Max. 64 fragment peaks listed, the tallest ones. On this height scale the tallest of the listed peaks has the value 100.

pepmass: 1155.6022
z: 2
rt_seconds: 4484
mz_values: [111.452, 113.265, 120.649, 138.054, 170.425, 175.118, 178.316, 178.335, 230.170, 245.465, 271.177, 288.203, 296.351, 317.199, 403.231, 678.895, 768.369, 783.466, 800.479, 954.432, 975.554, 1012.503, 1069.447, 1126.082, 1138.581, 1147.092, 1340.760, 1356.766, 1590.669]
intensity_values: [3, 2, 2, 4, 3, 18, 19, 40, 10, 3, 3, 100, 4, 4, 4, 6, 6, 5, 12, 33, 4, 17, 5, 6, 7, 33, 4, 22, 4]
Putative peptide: (tmt)-SVIRDSLLQDGEFSMDLR
Match probability: 0.90
Chemical formula: C96[13C]4H165N26[15N]O33S | Explained intensity: 67% | Bonds covered: 8 of 17 | Protein: Profilin-1 (PFN1, P07737) | Measured neutral mass: 2309.190 Da
Assigned peaks: 175.118 y(1), 230.170 cleaved tag, 271.177 y(2)-NH3, 288.203 y(2), 317.199 b(1), 403.231 y(3), 678.895 b(10)^2+, 768.369 y(6), 800.479 b(5), 954.432 y(8), 1069.447 y(9), 1147.092 prec-NH3^2+, 1356.766 b(10)

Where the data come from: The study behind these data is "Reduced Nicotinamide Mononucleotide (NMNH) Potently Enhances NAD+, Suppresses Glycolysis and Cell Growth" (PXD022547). The analysed material came from Homo sapiens. Sample details: material: cultured cells. Cleaved with trypsin. Recorded with HCD fragmentation (instrument: Orbitrap Fusion Lumos).